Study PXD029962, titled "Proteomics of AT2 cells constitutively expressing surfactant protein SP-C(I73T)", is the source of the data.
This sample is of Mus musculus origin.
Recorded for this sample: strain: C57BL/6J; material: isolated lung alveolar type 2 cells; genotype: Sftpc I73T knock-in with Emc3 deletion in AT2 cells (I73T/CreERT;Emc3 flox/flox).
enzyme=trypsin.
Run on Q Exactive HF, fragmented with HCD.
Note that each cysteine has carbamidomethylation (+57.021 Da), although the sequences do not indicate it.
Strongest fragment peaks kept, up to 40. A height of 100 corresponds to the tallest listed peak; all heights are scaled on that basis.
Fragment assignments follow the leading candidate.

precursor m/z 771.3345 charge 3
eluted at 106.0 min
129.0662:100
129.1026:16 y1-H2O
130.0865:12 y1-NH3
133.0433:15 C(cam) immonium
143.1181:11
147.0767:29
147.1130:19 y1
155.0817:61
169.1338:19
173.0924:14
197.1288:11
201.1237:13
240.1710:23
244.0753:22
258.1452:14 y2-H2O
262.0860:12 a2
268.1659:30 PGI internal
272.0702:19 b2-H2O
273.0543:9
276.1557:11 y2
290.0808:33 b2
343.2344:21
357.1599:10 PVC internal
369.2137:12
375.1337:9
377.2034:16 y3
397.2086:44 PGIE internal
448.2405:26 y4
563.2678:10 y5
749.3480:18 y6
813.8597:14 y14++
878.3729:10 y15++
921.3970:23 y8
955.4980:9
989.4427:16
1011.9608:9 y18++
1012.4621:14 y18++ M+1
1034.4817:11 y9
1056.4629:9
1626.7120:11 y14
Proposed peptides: {"ECPGIEPVCVDLGDWDATEK + a sodium ion in place of a proton (+21.982 Da) (site open)": 0.90}
Taxon: Mus musculus
Observed mass: 2310.982 Da